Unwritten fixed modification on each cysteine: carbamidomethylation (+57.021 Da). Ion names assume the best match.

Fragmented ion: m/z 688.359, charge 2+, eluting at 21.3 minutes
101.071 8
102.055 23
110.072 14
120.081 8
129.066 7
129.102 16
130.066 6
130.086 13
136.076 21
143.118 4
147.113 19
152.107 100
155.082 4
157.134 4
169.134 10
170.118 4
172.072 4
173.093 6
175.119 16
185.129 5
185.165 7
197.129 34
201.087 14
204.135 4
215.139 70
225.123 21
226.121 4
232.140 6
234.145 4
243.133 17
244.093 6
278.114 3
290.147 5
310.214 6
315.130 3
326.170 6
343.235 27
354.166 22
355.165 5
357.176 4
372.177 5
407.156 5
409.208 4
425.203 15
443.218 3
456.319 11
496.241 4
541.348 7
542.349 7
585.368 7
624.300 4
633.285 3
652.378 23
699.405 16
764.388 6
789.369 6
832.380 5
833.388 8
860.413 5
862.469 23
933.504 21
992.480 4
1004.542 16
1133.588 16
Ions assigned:
147.113: y1+ +K
343.235: y2+ +K[Crotonyl]
456.319: y3+ +L
699.405: y5+ +NE
862.469: y6+ +Y
933.504: y7+ +A
1004.542: y8+ +A
1133.588: y9+ +E
243.133: b2+ +EI
372.177: b3+ +E
443.218: b4+ +A
129.102: y1-H2O+
130.086: y1-NH3+
225.123: b2-H2O+
354.166: b3-H2O+
425.203: b4-H2O+
496.241: b5-H2O+
102.055: a1+
215.139: a2+
173.093: int(EA-CO)
201.087: int(EA)
244.093: int(NE)
278.114: int(YN)
310.214: int(LK[Crotonyl])
357.176: int(NEL)
407.156: int(YNE)
136.076: imm. Y
Top candidate: EIEAAYNELK[Crotonyl]K, 0.99
PTMs: crotonylation on K10
Formula: C62H98N14O21
Share of listed intensity explained: 54%
From protein: Spermidine/putrescine-binding periplasmic protein (potD, P0AFK9)
Organism: Escherichia coli
Neutral mass: 1374.703 Da
Order not shown by the fragments: E1-I2, N7-E8

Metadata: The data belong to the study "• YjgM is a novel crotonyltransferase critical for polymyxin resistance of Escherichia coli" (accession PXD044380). The material is from Escherichia coli. Whole-cell protein digested with trypsin; crotonyl-lysine peptides enriched with anti-crotonyl resin; nanoLC on a 15 cm C18 column with a 40 min gradient; NSI Q Exactive Plus MS/MS. The protease here was trypsin. MS2 fragmentation method: HCD.